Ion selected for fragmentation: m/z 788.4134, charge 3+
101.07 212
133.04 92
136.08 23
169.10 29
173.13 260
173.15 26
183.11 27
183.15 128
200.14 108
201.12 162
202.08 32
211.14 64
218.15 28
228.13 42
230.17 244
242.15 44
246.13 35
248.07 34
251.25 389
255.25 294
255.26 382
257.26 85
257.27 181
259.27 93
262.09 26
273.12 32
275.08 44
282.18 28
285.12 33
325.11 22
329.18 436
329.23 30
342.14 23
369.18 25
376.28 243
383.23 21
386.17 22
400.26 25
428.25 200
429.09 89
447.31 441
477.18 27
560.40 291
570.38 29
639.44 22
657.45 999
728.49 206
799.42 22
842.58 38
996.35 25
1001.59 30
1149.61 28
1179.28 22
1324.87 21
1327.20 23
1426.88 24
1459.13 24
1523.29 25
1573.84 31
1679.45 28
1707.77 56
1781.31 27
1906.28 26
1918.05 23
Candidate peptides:
- SLQVVSNASC[+57.0215]TTNC[+57.0215]LAPLAK[+229.1629] (confidence 99%)
Chemical formula: C96[13C]4H172N27[15N]O33S2; Monoisotopic mass: 2362.2188 Da; Error: -0.2 ppm; Matched intensity: 67%; Bonds covered: 9 of 19; Protein: Glyceraldehyde-3-phosphate dehydrogenase (A0A3Q2G876); Organism: Cyprinodon variegatus; Order not shown by the fragments: S1-L2, V5-A8, S9-L15
Fragment assignments:
101.07 212 imm(Q)
133.04 92 imm(C(cam))
136.08 23 unknown
169.10 29 int AP
173.13 260 a2
173.15 26 unknown
183.11 27 b2-H2O
183.15 128 int PL-CO
200.14 108 int QV-CO
201.12 162 b2
202.08 32 int SN
211.14 64 int PL
218.15 28 unknown
228.13 42 int QV
230.17 244 cleaved tag
242.15 44 int LQ
246.13 35 unknown
248.07 34 int SC[+57.0215]
251.25 389 unknown
255.25 294 unknown
255.26 382 unknown
257.26 85 unknown
257.27 181 unknown
259.27 93 unknown
262.09 26 int C[+57.0215]T
273.12 32 int SNA
275.08 44 int NC[+57.0215]
282.18 28 int LAP
285.12 33 unknown
325.11 22 unknown
329.18 436 b3
329.23 30 y4++
342.14 23 unknown
369.18 25 unknown
376.28 243 y1
383.23 21 unknown
386.17 22 unknown
400.26 25 a4
428.25 200 b4
429.09 89 unknown
447.31 441 y2
477.18 27 int C[+57.0215]TTN
560.40 291 y3
570.38 29 unknown
639.44 22 y4-H2O
657.45 999 y4
728.49 206 y5
799.42 22 b8
842.58 38 unknown
996.35 25 unknown
1001.59 30 unknown
1149.61 28 unknown
1179.28 22 unknown
1324.87 21 unknown
1327.20 23 unknown
1426.88 24 unknown
1459.13 24 unknown
1523.29 25 unknown
1573.84 31 unknown
1679.45 28 unknown
1707.77 56 unknown
1781.31 27 unknown
1906.28 26 unknown
1918.05 23 unknown

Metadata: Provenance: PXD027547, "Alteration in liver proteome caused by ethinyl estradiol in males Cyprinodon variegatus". Sample origin: Cyprinodon variegatus. Conditions of this sample: run type: fraction series; material: liver; sex: male; TMT mix: 5 ethinyl estradiol 100 ng/L pools and 5 solvent control (DMSO) pools; time: 7 days exposure. Proteolysis was carried out with trypsin. What were the spectra measured on? LTQ Orbitrap Elite.